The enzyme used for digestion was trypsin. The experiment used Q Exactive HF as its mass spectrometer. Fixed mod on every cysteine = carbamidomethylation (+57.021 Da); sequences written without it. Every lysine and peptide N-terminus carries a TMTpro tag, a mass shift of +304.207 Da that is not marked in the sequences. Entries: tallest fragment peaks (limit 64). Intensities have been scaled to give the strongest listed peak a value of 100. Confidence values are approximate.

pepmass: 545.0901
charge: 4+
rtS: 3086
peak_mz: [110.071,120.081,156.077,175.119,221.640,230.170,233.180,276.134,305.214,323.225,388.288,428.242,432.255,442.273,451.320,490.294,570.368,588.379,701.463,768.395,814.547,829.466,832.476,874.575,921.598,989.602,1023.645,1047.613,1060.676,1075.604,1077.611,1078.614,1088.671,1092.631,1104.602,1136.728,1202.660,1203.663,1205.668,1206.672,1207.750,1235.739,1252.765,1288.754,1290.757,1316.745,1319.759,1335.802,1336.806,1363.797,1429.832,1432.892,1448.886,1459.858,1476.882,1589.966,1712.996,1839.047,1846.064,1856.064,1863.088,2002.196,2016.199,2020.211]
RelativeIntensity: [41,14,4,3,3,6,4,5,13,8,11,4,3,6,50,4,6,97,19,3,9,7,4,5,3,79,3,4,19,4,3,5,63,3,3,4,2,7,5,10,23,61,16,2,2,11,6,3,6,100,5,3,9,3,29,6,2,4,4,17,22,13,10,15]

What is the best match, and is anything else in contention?
HKDVFQLIHK (secure, 99%)

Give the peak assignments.
  110.071 immonium H
  120.081 immonium F
  221.640 b1^2+
  276.134 FQ internal
  305.214 whole tag
  442.273 b1
  451.320 y1
  570.368 y2-18
  588.379 y2
  701.463 y3
  814.547 y4
  874.575 b2
  989.602 b3
  1060.676 a4
  1088.671 b4
  1207.750 a5
  1235.739 b5
  1335.802 a6
  1363.797 b6
  1448.886 a7
  1459.858 b7-17
  1476.882 b7
  1589.966 b8

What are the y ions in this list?
y1, y2, y3 and y4.